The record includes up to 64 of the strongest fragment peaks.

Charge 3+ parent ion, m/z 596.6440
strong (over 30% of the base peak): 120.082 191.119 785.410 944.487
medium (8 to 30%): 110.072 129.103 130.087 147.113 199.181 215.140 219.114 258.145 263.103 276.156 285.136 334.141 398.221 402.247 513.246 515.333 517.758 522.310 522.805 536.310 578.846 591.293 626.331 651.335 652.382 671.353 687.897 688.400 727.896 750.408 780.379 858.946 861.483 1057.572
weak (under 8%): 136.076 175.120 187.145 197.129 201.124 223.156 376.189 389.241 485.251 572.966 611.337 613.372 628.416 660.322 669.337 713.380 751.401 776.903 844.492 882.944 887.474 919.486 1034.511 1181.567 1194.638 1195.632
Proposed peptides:
1. AFDLFHIGHVDFLEK | confident, 99%
Molecular formula: C86H122N20O22 | Error: +3.3 ppm | Explained intensity: 67% | Cleavages seen: 13 of 14 | Measured neutral mass: 1786.910 Da | Stretches of unproven order: G8-H9
Marked peaks:
mz,ion
110.072,immonium H
120.082,immonium F
129.103,y(1)-H2O
130.087,y(1)-NH3
147.113,y(1)
191.119,a(2)
219.114,b(2)
258.145,y(2)-H2O
263.103,int. FD
276.156,y(2)
285.136,int. FH
334.141,b(3)
376.189,int. FDL
389.241,y(3)
398.221,int. LFH
513.246,int. DLFH
536.310,y(4)
572.966,y(14)^3
651.335,y(5)
671.353,y(11)^2
727.896,y(12)^2
750.408,y(6)
776.903,y(13)-NH3^2
785.410,y(13)^2
858.946,y(14)^2
944.487,y(8)
1057.572,y(9)
1194.638,y(10)
1195.632,y(10)+i

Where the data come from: The biological source of the sample is Homo sapiens. Spectra were acquired by HCD fragmentation.